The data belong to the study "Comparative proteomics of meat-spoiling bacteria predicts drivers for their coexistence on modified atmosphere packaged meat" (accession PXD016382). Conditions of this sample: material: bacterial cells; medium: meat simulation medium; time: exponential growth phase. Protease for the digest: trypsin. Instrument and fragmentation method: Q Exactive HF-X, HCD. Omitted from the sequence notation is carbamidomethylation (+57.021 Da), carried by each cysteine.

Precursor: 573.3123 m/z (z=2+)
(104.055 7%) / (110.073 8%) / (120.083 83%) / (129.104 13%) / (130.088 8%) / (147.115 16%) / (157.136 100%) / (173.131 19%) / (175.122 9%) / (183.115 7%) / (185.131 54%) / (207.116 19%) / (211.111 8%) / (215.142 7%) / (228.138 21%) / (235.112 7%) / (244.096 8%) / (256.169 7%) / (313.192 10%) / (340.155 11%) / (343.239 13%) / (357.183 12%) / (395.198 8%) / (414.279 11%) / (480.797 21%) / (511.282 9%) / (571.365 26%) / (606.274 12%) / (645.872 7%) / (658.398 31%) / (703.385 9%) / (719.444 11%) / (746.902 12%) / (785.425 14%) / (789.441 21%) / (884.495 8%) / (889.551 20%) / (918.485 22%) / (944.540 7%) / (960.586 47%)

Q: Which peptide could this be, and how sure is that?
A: {"LNEMSPSLVR": 0.99}

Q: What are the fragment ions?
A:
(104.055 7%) [immonium M] / (110.073 8%) [unassigned] / (120.083 83%) [unassigned] / (129.104 13%) [unassigned] / (130.088 8%) [unassigned] / (147.115 16%) [unassigned] / (157.136 100%) [unassigned] / (173.131 19%) [unassigned] / (175.122 9%) [y1+] / (183.115 7%) [unassigned] / (185.131 54%) [unassigned] / (207.116 19%) [unassigned] / (211.111 8%) [b2-NH3+] / (215.142 7%) [unassigned] / (228.138 21%) [b2+] / (235.112 7%) [unassigned] / (244.096 8%) [unassigned] / (256.169 7%) [unassigned] / (313.192 10%) [unassigned] / (340.155 11%) [b3-NH3+] / (343.239 13%) [unassigned] / (357.183 12%) [b3+] / (395.198 8%) [unassigned] / (414.279 11%) [unassigned] / (480.797 21%) [unassigned] / (511.282 9%) [unassigned] / (571.365 26%) [y5+] / (606.274 12%) [unassigned] / (645.872 7%) [unassigned] / (658.398 31%) [y6+] / (703.385 9%) [unassigned] / (719.444 11%) [unassigned] / (746.902 12%) [unassigned] / (785.425 14%) [unassigned] / (789.441 21%) [y7+] / (884.495 8%) [unassigned] / (889.551 20%) [unassigned] / (918.485 22%) [y8+] / (944.540 7%) [unassigned] / (960.586 47%) [unassigned]

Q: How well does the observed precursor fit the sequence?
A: The mass error is +16.6 ppm, as the calculated m/z is 573.3028.

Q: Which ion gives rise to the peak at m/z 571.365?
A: m/z: 571.365 | Ion: y5+ | Description: the last 5 residues (PSLVR), charge 1+